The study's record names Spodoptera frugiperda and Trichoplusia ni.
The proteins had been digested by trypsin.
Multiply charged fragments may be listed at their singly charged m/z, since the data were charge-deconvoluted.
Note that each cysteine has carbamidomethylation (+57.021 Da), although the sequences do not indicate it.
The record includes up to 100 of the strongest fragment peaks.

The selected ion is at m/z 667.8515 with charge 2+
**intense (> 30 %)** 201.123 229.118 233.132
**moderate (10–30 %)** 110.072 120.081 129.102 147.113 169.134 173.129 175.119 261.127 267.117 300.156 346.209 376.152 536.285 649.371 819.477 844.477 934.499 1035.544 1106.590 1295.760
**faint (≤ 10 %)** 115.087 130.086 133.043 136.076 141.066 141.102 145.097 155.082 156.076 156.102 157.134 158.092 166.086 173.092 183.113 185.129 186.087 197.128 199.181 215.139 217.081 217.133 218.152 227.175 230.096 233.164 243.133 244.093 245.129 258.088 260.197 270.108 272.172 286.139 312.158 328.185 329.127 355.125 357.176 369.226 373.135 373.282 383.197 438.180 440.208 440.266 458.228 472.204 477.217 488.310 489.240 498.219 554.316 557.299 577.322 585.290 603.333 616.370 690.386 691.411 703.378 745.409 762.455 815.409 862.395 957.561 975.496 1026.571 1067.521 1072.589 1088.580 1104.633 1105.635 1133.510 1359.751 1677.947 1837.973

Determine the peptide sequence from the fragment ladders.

Precursor m/z = 667.8515, charge = 2+, neutral mass = 1333.688 Da.

y ladder, read from the C-terminal end, beginning with water plus a proton (19.018):
y1 147.113: +128.095 = K
y2 218.152: +71.039 = A
y? 346.209: +128.057 = possibly Q, or A + G
y? 536.285: +190.076 = W(+3.99)
y? 649.371: +113.086 = L/I
y? 762.455: +113.084 = L/I
y? 819.477: +57.022 = G
y? 934.499: +115.022 = D
y? 1035.544: +101.045 = T
y? 1106.590: +71.046 = A
Remaining mass between the last y ion and MH+: 228.11 = possibly D + L/I, or E + V, or M + P, or N + N

In the b series, reading runs from the N-terminus and begins at a proton (1.007):
b2 229.118: +228.111 = possibly D + L/I, or E + V, or M + P
b3 300.156: +71.038 = A

Combined: [228.111]ATDGLLW(kyn)[128.057]AK. These steps give only the mass of each gap. L stands for leucine or isoleucine, which have the same mass.

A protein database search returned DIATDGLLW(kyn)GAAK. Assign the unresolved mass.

- DI: calculated 228.111, observed 228.111
- GA: calculated 128.059, observed 128.057
The whole peptide comes to 1333.688 Da, against 1333.688 measured.

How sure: 0.90
Assigned peaks:
147.113	y1+
218.152	y2+
346.209	y4+
536.285	y5+
649.371	y6+
762.455	y7+
819.477	y8+
934.499	y9+
1035.544	y10+
1106.590	y11+
229.118	b2+
300.156	b3+
129.102	y1-H2O+
130.086	y1-NH3+
1088.580	y11-H2O+
383.197	b4-H2O+
498.219	b5-H2O+
201.123	a2+
286.139	int. DGL